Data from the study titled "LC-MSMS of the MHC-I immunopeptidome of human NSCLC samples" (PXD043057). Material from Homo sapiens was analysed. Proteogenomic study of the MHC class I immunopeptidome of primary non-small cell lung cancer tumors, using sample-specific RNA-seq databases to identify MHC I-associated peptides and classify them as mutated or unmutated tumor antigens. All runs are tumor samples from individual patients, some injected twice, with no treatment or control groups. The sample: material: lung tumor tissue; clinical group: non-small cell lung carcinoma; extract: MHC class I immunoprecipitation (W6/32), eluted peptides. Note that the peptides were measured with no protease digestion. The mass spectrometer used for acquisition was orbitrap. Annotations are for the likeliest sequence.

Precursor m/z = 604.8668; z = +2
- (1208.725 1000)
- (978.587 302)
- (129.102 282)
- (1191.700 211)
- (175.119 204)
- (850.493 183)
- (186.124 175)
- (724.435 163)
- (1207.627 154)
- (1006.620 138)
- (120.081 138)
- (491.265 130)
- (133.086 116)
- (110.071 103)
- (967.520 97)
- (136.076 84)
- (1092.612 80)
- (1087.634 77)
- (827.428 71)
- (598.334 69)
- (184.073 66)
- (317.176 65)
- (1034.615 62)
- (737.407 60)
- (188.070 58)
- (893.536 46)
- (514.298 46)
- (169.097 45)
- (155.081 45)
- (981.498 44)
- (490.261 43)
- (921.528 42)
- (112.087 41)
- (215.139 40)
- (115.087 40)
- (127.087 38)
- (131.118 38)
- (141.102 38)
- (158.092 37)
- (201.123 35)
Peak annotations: y1 +R at 175.12; y4 +YFL at 598.33; b7 at 921.53; b8 +L at 1034.62; y1-NH3 at 158.09; y5-NH3 at 737.41; y6-NH3 at 850.49; y7-NH3 at 978.59; a2 at 186.12; a7 at 893.54; a8 at 1006.62; p at 1208.73; R-NH3 immonium at 112.09; F immonium at 120.08; Y immonium at 136.08
Hits:
1. NVKLRYFLR (confidence 0.90)
Modifications: none | Theoretical neutral mass: 1207.7190 Da | Mass error: +0.1 ppm | Intensity explained: 55% | Bonds covered: 3 of 8 | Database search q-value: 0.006 | Species: Homo sapiens